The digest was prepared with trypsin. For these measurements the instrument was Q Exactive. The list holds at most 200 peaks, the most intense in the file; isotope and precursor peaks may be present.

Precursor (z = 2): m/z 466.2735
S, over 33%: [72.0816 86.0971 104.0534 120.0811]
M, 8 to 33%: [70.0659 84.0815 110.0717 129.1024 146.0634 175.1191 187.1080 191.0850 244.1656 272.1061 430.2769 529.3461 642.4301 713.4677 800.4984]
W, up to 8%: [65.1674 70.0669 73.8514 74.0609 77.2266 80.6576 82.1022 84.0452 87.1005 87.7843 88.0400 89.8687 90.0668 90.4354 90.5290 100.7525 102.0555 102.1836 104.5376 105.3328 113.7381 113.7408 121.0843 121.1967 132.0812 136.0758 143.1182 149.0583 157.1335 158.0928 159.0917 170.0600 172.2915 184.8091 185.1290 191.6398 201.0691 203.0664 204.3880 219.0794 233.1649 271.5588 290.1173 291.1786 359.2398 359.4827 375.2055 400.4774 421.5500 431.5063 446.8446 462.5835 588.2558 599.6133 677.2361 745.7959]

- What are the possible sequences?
  MSALVAAIR
How sure: 0.99

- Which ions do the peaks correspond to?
  72.0816 (immonium V), 86.0971 (immonium L/I), 87.1005 (immonium L/I+i), 104.0534 (immonium M), 157.1335 (internal AL-28), 158.0928 (y(1)-17), 175.1191 (y(1)), 185.1290 (internal AL), 191.0850 (a(2)), 201.0691 (b(2)-18), 219.0794 (b(2)), 272.1061 (b(3)-18), 290.1173 (b(3)), 359.2398 (y(3)), 430.2769 (y(4)), 529.3461 (y(5)), 642.4301 (y(6)), 713.4677 (y(7)), 800.4984 (y(8))

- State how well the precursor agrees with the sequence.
  With a calculated m/z of 466.2733, the error comes to +0.4 ppm.